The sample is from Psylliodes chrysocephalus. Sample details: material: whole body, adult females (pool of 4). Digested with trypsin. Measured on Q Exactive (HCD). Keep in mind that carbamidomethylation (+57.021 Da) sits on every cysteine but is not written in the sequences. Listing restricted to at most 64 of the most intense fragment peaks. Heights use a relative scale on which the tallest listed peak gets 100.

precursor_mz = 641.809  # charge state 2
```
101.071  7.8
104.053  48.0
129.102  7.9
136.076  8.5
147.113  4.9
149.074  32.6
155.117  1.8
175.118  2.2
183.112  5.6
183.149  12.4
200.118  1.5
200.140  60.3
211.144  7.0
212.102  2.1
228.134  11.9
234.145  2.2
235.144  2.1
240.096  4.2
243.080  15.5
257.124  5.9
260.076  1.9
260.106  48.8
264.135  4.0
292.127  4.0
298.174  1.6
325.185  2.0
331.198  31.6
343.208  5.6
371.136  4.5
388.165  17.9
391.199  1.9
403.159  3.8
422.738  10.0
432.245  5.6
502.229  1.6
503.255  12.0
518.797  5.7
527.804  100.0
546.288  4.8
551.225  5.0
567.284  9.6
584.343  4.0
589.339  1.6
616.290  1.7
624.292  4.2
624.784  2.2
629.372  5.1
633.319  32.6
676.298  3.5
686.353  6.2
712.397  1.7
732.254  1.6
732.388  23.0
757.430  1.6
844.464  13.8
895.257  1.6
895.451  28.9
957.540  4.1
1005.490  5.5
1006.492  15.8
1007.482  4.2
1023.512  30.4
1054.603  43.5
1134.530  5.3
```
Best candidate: MQQYVSNTPSK (0.99)
Modifications: none
Molecular formula: C54H87N15O19S
Backbone bonds with an ion: 9 of 10
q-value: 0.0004
Protein's organism: Psylliodes chrysocephalus
Neutral mass: 1281.603 Da
Annotation:
```
101.071  7.8 [Imm-Q]
104.053  48.0 [Imm-M]
129.102  7.9 [y1-H2O]
136.076  8.5 [Imm-Y]
147.113  4.9 [y1]
149.074  32.6 [unassigned]
155.117  1.8 [unassigned]
175.118  2.2 [unassigned]
183.112  5.6 [unassigned]
183.149  12.4 [unassigned]
200.118  1.5 [unassigned]
200.140  60.3 [unassigned]
211.144  7.0 [unassigned]
212.102  2.1 [unassigned]
228.134  11.9 [unassigned]
234.145  2.2 [y2]
235.144  2.1 [unassigned]
240.096  4.2 [unassigned]
243.080  15.5 [b2-NH3]
257.124  5.9 [internal-QQ]
260.076  1.9 [unassigned]
260.106  48.8 [b2]
264.135  4.0 [internal-QY-CO]
292.127  4.0 [internal-QY]
298.174  1.6 [unassigned]
325.185  2.0 [unassigned]
331.198  31.6 [y3]
343.208  5.6 [unassigned]
371.136  4.5 [b3-NH3]
388.165  17.9 [b3]
391.199  1.9 [internal-QYV]
403.159  3.8 [unassigned]
422.738  10.0 [unassigned]
432.245  5.6 [y4]
502.229  1.6 [unassigned]
503.255  12.0 [y9-H2O^2]
518.797  5.7 [unassigned]
527.804  100.0 [unassigned]
546.288  4.8 [y5]
551.225  5.0 [b4]
567.284  9.6 [y10-H2O^2]
584.343  4.0 [unassigned]
589.339  1.6 [unassigned]
616.290  1.7 [y6-NH3]
624.292  4.2 [unassigned]
624.784  2.2 [unassigned]
629.372  5.1 [unassigned]
633.319  32.6 [y6]
676.298  3.5 [unassigned]
686.353  6.2 [unassigned]
712.397  1.7 [unassigned]
732.254  1.6 [unassigned]
732.388  23.0 [y7]
757.430  1.6 [unassigned]
844.464  13.8 [unassigned]
895.257  1.6 [unassigned]
895.451  28.9 [y8]
957.540  4.1 [unassigned]
1005.490  5.5 [unassigned]
1006.492  15.8 [y9-NH3]
1007.482  4.2 [unassigned]
1023.512  30.4 [y9]
1054.603  43.5 [unassigned]
1134.530  5.3 [unassigned]
```